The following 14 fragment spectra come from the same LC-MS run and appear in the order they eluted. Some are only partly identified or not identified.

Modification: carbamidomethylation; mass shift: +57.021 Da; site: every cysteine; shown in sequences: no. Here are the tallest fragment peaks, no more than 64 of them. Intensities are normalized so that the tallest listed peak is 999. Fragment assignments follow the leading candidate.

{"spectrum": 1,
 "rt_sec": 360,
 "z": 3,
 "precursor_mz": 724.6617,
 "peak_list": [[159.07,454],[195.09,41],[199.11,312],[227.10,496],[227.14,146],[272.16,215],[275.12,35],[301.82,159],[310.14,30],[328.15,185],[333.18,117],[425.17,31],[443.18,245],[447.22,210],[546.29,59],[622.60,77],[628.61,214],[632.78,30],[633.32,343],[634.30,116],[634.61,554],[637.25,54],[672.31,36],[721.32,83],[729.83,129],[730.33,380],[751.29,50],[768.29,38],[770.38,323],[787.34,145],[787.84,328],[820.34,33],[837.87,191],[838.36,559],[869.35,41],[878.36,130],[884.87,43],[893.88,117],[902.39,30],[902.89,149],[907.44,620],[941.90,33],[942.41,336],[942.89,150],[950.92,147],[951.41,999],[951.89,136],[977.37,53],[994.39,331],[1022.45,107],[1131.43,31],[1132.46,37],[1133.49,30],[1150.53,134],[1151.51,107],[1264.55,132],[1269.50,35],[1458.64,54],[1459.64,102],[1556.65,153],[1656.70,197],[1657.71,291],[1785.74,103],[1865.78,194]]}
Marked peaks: 333.18 y3, 447.22 y4, 546.29 y5, 633.32 y6, 770.38 y7, 907.44 y8, 1264.55 y12, 632.78 y12^2, 1458.64 y14, 729.83 y14^2, 787.34 y15^2, 837.87 y16^2, 902.39 y17^2, 950.92 y18^2, 159.07 b2, 272.16 b3, 1022.45 b10, 1150.53 b12, 721.32 y14-17^2, 1556.65 y15-17, 1656.70 y16-18, 1657.71 y16-17, 1785.74 y17-18, 893.88 y17-17^2, 941.90 y18-18^2, 942.41 y18-17^2, 1133.49 b12-17, 195.09 internal-GH, 199.11 internal-PE-28, 227.10 internal-PE, 275.12 internal-HH, 310.14 internal-PET-18, 328.15 internal-PET, 443.18 internal-PETN[Deamidated], 637.25 internal-PETN[Deamidated]GH
Candidates:
- SALPETN[Deamidated]GHNGADHHSVNGEK (very strong, 98%)
Modifications: deamidation on N7 | Molecular formula: C88H134N30O35 | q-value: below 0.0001

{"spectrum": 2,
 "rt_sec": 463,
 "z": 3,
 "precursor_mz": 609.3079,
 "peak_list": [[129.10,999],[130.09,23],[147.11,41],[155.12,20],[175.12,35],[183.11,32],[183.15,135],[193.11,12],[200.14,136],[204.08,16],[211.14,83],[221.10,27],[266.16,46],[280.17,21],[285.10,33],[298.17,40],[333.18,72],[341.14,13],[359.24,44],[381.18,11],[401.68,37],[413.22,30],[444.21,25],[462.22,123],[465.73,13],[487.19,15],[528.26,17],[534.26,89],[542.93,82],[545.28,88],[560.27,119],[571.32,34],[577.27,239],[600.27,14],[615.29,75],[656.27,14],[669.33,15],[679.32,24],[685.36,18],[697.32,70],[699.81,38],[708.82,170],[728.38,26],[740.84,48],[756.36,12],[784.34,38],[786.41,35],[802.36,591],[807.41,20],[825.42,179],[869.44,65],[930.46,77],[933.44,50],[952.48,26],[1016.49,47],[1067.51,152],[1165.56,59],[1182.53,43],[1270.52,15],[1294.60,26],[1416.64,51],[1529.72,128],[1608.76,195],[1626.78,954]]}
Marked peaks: 147.11 y1, 333.18 y3, 462.22 y4, 802.36 y7, 401.68 y7^2, 930.46 y8, 465.73 y8^2, 1067.51 y9, 534.26 y9^2, 1182.53 y10, 1416.64 y12, 708.82 y12^2, 1529.72 y13, 1626.78 y14, 542.93 y14^3, 200.14 b2, 129.10 y1-18, 130.09 y1-17, 444.21 y4-18, 784.34 y7-18, 699.81 y12-18^2, 756.36 y13-18^2, 1608.76 y14-18, 183.11 b2-17, 280.17 b3-17, 183.15 internal-PL-28, 211.14 internal-PL, 266.16 internal-HK, 298.17 internal-PLS, 341.14 internal-PQN[Deamidated], 487.19 internal-SFDH, 528.26 internal-FDHK, 560.27 internal-PLSFD
Candidates:
- AKPLSFDHKPQN[Deamidated]EGEK (strong, 90%)
- AKPLSFDHKPQ[Deamidated]NEGEK (very weak, 5%)
The doubt is over which residue is modified.
Modifications: deamidation on N12 | Molecular formula: C80H124N22O27

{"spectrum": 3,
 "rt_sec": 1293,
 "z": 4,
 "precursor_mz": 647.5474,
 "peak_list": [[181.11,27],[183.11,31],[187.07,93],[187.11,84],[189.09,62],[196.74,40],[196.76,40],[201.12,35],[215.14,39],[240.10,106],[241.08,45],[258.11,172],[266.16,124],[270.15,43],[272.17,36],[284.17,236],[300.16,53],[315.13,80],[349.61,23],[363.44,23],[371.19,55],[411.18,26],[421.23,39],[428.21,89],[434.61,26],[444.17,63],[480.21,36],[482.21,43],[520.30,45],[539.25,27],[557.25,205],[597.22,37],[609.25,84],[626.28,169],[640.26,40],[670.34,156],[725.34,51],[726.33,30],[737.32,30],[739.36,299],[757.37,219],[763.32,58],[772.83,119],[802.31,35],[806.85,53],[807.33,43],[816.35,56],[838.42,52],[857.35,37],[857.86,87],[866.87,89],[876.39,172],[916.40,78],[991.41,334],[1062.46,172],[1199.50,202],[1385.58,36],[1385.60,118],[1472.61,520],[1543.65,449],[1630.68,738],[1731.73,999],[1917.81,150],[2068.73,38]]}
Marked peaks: 284.17 y2, 421.23 y3, 520.30 y4, 876.39 y8, 991.41 y9, 1062.46 y10, 1199.50 y11, 1385.58 y13, 1472.61 y14, 1543.65 y15, 1630.68 y16, 1731.73 y17, 300.16 b3, 428.21 b4, 557.25 b5, 670.34 b6, 757.37 b7, 266.16 y2-18, 763.32 y15-18^2, 807.33 y16-17^2, 857.86 y17-17^2, 411.18 b4-17, 539.25 b5-18, 739.36 b7-18, 838.42 b8-18, 183.11 internal-LS-18, 187.07 internal-GE, 187.11 internal-SV, 189.09 internal-TS, 201.12 internal-LS, 240.10 internal-EQ-18, 258.11 internal-EQ, 315.13 internal-GEQ, 371.19 internal-QEL, 444.17 internal-GEQE
Candidates:
- LGEQELSVTSASGEHADSGD[Dehydrated]DVHHK (weak, 40%)
- LGEQELSVTSASGEHADSGDD[Dehydrated]VHHK (weak, 40%)
- LGEQELSVTSASGEHADS[Dehydrated]GDDVHHK (very weak, 10%)
The doubt is over which residue is modified.

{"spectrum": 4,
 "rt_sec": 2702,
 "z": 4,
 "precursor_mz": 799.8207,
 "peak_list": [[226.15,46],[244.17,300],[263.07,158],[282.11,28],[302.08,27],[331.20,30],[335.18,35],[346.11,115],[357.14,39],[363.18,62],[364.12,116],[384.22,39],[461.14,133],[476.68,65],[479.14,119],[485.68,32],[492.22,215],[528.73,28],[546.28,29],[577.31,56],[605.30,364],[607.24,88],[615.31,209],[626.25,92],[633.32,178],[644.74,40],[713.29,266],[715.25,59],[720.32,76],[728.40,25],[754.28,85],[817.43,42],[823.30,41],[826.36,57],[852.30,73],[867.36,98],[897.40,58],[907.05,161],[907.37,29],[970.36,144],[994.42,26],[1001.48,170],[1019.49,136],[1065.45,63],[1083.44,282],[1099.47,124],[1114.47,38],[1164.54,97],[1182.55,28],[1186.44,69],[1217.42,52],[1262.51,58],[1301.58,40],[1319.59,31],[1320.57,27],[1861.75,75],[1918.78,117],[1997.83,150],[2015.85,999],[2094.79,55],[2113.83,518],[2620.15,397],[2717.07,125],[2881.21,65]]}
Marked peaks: 244.17 y2, 331.20 y3, 626.25 y6, 713.29 y7, 357.14 y7^2, 826.36 y8, 897.40 y9, 1099.47 y11, 1262.51 y12, 2113.83 y20, 364.12 b3, 479.14 b4, 970.36 b9, 485.68 b9^2, 1083.44 b10, 384.22 y4-18, 615.31 y7-98, 728.40 y8-98, 994.42 y10-18, 1001.48 y11-98, 1164.54 y12-98, 1861.75 y18-98, 1918.78 y19-98, 2015.85 y20-98, 2620.15 y26-98, 346.11 b3-18, 461.14 b4-18, 823.30 b8-18, 476.68 b9-18^2, 1065.45 b10-18, 263.07 internal-M[Oxidation]D, 363.18 internal-PGAH, 492.22 internal-PGAHE, 605.30 internal-PGAHEL
Candidates:
- DTM[Oxidation]DPGAHELPGSDNEDHYSDAISGS[Phospho]ASPK (weak, 45%)
- DTM[Oxidation]DPGAHELPGSDNEDHYSDAISGSAS[Phospho]PK (very weak, 30%)
- DTM[Oxidation]DPGAHELPGSDNEDHYSDAIS[Phospho]GSASPK (very weak, 10%)
The doubt is over which residue is modified.

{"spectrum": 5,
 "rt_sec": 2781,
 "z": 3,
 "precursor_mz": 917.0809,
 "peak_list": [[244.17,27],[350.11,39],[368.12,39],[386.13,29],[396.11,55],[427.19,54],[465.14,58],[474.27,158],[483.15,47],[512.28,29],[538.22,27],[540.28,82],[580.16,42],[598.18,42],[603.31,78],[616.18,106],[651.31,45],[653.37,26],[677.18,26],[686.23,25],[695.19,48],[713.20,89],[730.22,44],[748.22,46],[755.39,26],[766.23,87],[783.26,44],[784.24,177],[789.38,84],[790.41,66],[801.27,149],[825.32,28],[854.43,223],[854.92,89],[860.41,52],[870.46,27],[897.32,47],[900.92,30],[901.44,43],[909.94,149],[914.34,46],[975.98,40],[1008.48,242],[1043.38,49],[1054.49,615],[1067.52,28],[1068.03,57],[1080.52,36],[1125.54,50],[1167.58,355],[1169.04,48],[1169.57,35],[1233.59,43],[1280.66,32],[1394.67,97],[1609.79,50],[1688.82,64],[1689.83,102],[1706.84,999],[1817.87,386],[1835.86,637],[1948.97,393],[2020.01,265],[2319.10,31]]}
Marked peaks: 474.27 y4, 603.31 y5, 789.38 y7, 860.41 y8, 1054.49 y10, 1167.58 y11, 1280.66 y12, 1609.79 y15, 1706.84 y16, 1948.97 y18, 2020.01 y19, 616.18 b7, 801.27 b9, 914.34 b10, 1043.38 b11, 1688.82 y16-18, 1689.83 y16-17, 1817.87 y17-18, 909.94 y17-17^2, 2319.10 y22-17, 396.11 b5-18, 483.15 b6-18, 598.18 b7-18, 713.20 b8-17, 783.26 b9-18, 784.24 b9-17, 897.32 b10-17, 427.19 internal-PTNN, 540.28 internal-PTNNI
Candidates:
- N[Ammonia-loss]GDGSSDNAIEPTNNIIHGAGEEPTTR (moderate, 70%)

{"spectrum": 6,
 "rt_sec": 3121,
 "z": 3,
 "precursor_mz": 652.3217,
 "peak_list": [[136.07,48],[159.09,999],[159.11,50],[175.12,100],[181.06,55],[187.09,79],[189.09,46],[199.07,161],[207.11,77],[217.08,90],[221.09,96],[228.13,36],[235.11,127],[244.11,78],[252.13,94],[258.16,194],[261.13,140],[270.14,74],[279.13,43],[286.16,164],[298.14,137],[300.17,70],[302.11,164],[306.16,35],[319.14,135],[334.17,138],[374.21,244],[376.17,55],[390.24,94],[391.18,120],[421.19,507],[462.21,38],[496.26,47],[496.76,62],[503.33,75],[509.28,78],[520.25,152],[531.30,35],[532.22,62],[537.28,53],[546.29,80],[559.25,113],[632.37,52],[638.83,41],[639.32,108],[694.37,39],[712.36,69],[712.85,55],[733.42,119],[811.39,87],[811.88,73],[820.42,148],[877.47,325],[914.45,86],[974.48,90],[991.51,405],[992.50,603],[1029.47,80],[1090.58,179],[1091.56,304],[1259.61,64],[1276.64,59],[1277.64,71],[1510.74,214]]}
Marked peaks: 175.12 y1, 390.24 y3, 503.33 y4, 632.37 y5, 733.42 y6, 877.47 y8, 992.50 y9, 496.76 y9^2, 1091.56 y10, 546.29 y10^2, 1277.64 y11, 639.32 y11^2, 712.85 y12^2, 820.42 y14^2, 217.08 b2, 974.48 y9-18, 537.28 y10-18^2, 1259.61 y11-18, 811.39 y14-18^2, 811.88 y14-17^2, 199.07 b2-18, 298.14 b3-18, 189.09 a2, 207.11 internal-SF-28, 228.13 internal-VQ, 235.11 internal-SF, 258.16 internal-WV-28, 286.16 internal-WV, 421.19 internal-SFW, 520.25 internal-SFWV, 159.09 imm. W
Candidates:
- ESVQSFWVN[Deamidated]GSTEISKR (very strong, 98%)
Modifications: deamidation on N9 | Molecular formula: C85H131N23O30

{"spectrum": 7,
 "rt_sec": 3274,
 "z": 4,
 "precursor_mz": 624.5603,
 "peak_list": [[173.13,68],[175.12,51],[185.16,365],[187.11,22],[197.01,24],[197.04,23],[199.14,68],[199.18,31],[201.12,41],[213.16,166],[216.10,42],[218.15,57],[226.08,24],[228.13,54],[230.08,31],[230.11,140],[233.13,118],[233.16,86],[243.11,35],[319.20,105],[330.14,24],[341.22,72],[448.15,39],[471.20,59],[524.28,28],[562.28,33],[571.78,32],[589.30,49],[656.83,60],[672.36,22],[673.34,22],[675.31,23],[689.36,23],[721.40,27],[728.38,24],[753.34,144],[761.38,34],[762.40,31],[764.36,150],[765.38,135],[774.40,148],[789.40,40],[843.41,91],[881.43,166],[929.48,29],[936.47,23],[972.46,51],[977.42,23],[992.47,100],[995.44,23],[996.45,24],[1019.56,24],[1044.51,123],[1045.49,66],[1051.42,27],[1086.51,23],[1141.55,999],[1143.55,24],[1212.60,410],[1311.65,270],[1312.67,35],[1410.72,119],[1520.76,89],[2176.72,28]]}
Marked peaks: 218.15 y2, 319.20 y3, 753.34 y6, 881.43 y7, 1044.51 y8, 1141.55 y9, 1212.60 y10, 1311.65 y11, 1410.72 y12, 213.16 b2, 341.22 b3, 728.38 b6, 843.41 b7, 936.47 b16^2, 201.12 y2-17, 562.28 y9-18^2, 1520.76 y13-18, 761.38 y13-17^2, 524.28 b5-18, 185.16 a2, 199.14 internal-VV, 216.10 internal-QS, 228.13 internal-VQ, 230.08 internal-DN, 243.11 internal-NQ, 330.14 internal-QSN
Candidates:
- LVQSNWDNQVVAPYKEW[Trp->Kynurenin]DTAK (strong, 85%)
Modifications: oxidation to kynurenine on W17 | Molecular formula: C112H167N29O36 | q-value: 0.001

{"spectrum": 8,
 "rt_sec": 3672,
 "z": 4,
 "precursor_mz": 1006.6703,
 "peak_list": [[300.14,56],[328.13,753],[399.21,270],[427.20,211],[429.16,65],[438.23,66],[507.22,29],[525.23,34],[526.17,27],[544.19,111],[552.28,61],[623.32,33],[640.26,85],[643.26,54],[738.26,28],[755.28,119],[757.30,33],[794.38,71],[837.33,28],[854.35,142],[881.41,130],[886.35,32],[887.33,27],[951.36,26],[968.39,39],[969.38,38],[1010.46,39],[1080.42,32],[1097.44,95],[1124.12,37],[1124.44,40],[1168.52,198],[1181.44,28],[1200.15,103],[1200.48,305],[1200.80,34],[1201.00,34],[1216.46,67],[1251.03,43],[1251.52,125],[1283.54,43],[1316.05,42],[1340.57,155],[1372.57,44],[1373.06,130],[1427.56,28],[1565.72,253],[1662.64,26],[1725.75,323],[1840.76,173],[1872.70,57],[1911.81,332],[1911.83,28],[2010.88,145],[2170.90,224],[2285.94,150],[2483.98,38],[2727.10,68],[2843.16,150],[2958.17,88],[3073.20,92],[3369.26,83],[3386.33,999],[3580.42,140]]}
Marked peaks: -
Candidates: none found

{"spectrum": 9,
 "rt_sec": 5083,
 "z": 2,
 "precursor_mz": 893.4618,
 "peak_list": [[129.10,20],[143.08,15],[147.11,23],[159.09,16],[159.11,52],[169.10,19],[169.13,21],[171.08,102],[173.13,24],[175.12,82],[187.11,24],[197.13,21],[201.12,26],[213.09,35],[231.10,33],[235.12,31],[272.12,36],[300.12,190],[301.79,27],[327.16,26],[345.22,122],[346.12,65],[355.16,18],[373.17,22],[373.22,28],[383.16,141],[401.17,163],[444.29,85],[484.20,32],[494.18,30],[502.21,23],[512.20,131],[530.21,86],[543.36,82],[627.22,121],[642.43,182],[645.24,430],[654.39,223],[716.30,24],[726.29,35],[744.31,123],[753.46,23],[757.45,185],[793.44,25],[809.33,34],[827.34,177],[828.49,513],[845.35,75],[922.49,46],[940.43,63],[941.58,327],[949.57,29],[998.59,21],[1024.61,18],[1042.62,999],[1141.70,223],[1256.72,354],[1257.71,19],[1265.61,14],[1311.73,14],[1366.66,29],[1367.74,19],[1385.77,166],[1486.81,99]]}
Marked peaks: 175.12 y1, 345.22 y3, 444.29 y4, 543.36 y5, 642.43 y6, 757.45 y7, 828.49 y8, 941.58 y9, 1042.62 y10, 1141.70 y11, 1256.72 y12, 1385.77 y13, 1486.81 y14, 171.08 b2, 300.12 b3, 401.17 b4, 530.21 b5, 645.24 b6, 744.31 b7, 845.35 b8, 1024.61 y10-18, 1367.74 y13-18, 383.16 b4-18, 512.20 b5-18, 627.22 b6-18, 726.29 b7-18, 827.34 b8-18, 940.43 b9-18, 143.08 a2, 272.12 a3, 373.17 a4, 502.21 a5, 716.30 a7, 173.13 internal-VT-28, 201.12 internal-VT, 213.09 internal-ET-18, 231.10 internal-ET, 346.12 internal-TED
Candidates:
- [Delta:H(2)C(2)]-SGETEDVTIADVVVGIR (strong, 90%)
Modifications: an acetaldehyde adduct on the N-terminus | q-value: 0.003

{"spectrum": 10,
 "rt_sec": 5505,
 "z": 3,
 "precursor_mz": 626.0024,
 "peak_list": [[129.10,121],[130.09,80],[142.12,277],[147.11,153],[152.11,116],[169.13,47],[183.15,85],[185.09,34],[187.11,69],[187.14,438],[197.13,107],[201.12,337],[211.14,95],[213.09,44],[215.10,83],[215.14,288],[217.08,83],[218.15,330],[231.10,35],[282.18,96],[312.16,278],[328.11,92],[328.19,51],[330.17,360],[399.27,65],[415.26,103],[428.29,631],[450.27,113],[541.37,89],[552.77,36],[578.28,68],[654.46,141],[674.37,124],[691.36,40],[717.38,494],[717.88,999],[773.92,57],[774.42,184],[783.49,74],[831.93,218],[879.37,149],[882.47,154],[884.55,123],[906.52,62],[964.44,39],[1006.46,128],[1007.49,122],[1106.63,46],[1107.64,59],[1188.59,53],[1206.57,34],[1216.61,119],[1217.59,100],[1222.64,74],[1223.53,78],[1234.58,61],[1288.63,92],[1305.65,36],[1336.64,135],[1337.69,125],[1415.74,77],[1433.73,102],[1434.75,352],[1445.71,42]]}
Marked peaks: 147.11 y1, 218.15 y2, 428.29 y4, 541.37 y5, 654.46 y6, 783.49 y7, 884.55 y8, 1433.73 y13, 717.38 y13^2, 773.92 y14^2, 215.14 b2, 330.17 b3, 879.37 b8, 130.09 y1-17, 201.12 y2-17, 1415.74 y13-18, 197.13 b2-18, 312.16 b3-18, 187.14 a2, 183.15 internal-IP-28, 211.14 internal-IP, 213.09 internal-TE-18, 217.08 internal-TD, 231.10 internal-TE, 282.18 internal-PIA
Candidates:
- LTDIPDDSLTELLPIAK, carrying a sodium ion in place of a proton (+21.982 Da) at an undetermined site (strong, 90%)

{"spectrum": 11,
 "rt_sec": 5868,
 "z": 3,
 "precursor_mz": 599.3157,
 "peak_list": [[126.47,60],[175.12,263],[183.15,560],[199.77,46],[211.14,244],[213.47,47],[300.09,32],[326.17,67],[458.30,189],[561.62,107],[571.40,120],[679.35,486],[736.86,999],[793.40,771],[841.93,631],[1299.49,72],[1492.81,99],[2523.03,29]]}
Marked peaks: 175.12 y1, 458.30 y4, 571.40 y5, 679.35 y11^2, 736.86 y12^2, 793.40 y13^2, 841.93 y14^2, 561.62 y14^3, 211.14 b2, 183.15 a2, 326.17 internal-PID
Candidates:
- IPIDYSWAQELGLIR + a sodium ion in place of a proton (+21.982 Da) (site open) (strong, 90%)

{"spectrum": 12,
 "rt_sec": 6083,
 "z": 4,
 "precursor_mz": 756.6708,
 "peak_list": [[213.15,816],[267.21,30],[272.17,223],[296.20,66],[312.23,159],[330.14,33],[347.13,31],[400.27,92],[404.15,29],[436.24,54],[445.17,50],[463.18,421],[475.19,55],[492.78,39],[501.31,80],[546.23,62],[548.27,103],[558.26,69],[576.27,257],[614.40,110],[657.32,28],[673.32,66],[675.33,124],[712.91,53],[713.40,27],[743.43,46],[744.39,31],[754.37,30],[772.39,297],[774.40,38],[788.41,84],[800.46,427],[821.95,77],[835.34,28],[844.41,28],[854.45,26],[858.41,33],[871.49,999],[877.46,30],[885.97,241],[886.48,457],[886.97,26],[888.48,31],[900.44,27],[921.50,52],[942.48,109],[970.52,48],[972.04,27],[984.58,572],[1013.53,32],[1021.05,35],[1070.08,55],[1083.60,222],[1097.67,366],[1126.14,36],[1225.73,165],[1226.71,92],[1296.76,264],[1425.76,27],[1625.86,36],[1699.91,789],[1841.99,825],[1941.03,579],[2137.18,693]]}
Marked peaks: 272.17 y2, 400.27 y3, 501.31 y4, 614.40 y5, 743.43 y6, 800.46 y7, 871.49 y8, 984.58 y9, 1097.67 y10, 1225.73 y11, 1296.76 y12, 712.91 y13^2, 821.95 y14^2, 1699.91 y15, 885.97 y16^2, 1841.99 y17, 921.50 y17^2, 1941.03 y18, 2137.18 y20, 312.23 b3, 774.40 b7, 1083.60 b10, 1625.86 y14-17, 877.46 y16-17^2, 296.20 internal-PVV, 347.13 internal-W[Dioxidation]Q, 404.15 internal-GW[Dioxidation]Q, 463.18 internal-PSYD, 475.19 internal-AGW[Dioxidation]Q, 546.23 internal-W[Dioxidation]QAQ, 576.27 internal-PSYDL, 673.32 internal-PSYDLP, 886.48 y16^2 M+1
Candidates:
- VLVPSYDLPVVAAGW[Dioxidation]QAQLIAGELTKPR (strong, 90%)
Modifications: dioxidation on W15 | Molecular formula: C139H223N35O40 | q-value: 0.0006

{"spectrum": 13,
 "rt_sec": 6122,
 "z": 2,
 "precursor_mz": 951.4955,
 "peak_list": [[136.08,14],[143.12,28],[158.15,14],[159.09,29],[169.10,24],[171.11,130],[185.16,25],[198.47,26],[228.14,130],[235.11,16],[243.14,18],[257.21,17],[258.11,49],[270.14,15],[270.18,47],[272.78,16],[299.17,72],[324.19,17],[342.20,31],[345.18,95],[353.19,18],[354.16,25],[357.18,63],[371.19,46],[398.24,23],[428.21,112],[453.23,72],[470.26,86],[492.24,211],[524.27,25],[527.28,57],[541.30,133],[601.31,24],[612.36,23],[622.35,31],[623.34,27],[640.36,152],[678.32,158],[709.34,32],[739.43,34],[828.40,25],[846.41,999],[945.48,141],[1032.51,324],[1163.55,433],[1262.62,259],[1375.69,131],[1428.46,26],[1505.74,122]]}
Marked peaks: 345.18 y3, 492.24 y4, 678.32 y5, 846.41 y7, 945.48 y8, 1032.51 y9, 1163.55 y10, 1262.62 y11, 1375.69 y12, 171.11 b2, 270.18 b3, 398.24 b4, 527.28 b5, 640.36 b6, 739.43 b7, 828.40 y7-18, 622.35 b6-18, 623.34 b6-17, 143.12 a2, 169.10 internal-PA, 228.14 internal-VQ, 258.11 internal-QE, 299.17 internal-AVQ, 324.19 internal-ELV-18, 342.20 internal-ELV, 357.18 internal-VQE, 371.19 internal-QEL, 428.21 internal-AVQE, 470.26 internal-VQEL, 159.09 imm. W
Candidates:
- VAVQELVMSVPAWFTD[Dehydrated]K (moderate, 75%)
- VAVQELVMSVPAWFT[Dehydrated]DK (very weak, 15%)
The doubt is over which residue is modified.

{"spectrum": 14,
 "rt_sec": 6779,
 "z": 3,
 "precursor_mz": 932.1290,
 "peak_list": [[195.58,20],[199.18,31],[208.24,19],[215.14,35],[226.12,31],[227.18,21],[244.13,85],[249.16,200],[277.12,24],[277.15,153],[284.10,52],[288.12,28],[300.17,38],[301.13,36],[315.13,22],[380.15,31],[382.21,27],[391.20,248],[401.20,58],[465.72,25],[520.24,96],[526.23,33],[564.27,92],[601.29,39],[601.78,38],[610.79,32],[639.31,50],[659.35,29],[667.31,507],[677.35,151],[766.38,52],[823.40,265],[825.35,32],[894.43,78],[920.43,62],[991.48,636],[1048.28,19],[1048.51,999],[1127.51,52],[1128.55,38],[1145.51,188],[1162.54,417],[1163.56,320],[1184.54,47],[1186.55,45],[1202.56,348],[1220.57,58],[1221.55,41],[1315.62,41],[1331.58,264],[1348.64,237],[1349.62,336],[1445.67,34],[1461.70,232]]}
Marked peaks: 244.13 y2, 391.20 y3, 520.24 y4, 667.31 y5, 766.38 y6, 823.40 y7, 894.43 y8, 1048.51 y10, 1162.54 y11, 1348.64 y12, 1461.70 y13, 277.15 b2, 564.27 b5, 677.35 b6, 920.43 b8, 991.48 b9, 1220.57 b11, 226.12 y2-18, 1145.51 y11-17, 1331.58 y12-17, 659.35 b6-18, 1202.56 b11-18, 249.16 a2, 199.18 internal-IL-28, 215.14 internal-TI, 227.18 internal-IL, 288.12 internal-TDA, 301.13 internal-WN, 315.13 internal-NEA, 401.20 internal-TDAI, 601.29 internal-PAGVFE
Candidates:
- LYTDAINEAQTILWNGPAGVFEFD[Dehydrated]K (strong, 90%)
Modifications: dehydration on D24 | Molecular formula: C130H188N30O39 | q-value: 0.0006

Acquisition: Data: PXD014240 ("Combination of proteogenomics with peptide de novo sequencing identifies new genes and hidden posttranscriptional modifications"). The sample derives from Sordaria macrospora. The peptides result from digestion with trypsin.